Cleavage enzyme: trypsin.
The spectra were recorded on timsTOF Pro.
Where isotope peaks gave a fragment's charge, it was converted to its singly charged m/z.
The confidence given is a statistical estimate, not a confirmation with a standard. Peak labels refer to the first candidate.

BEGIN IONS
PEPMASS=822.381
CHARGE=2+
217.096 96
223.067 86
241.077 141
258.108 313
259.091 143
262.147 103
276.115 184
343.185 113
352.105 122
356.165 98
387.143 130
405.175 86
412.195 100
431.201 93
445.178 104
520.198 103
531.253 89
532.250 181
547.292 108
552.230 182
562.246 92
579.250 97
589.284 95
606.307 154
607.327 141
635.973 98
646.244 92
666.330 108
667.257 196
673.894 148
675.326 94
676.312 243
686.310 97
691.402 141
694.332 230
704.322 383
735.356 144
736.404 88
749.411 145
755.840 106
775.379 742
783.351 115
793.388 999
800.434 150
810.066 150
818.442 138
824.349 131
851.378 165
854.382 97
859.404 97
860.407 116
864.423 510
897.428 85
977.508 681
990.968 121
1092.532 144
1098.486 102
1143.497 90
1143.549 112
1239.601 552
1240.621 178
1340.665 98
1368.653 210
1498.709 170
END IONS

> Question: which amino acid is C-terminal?
E, glutamate.

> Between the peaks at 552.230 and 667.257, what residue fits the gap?
Measured gap 115.027 versus residue mass 115.027: a match to aspartate (D).

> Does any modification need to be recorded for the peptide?
Yes, it has carbamidomethylation on C4.

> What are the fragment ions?
793.388 → b6+
775.379 → b6-H2O+
977.508 → b8+
1239.601 → b10+
864.423 → b7+
258.108 → y2-H2O+
676.312 → b5-H2O+
694.332 → b5+
1368.653 → b11+
667.257 → y5+
276.115 → y2+
552.230 → y4+
851.378 → y7+
1092.532 → b9+
259.091 → y2-NH3+
666.330 → a5+
520.198 → int(DFEQ)
531.253 → b4+
405.175 → int(FEQ)

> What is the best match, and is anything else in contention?
EKLC(cam)YVALDFEQE
Est. probability: 0.99

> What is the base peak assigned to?
The ion b6+ gives the peak at m/z 793.388; it corresponds to the first 6 residues (EKLCYV), charge 1+.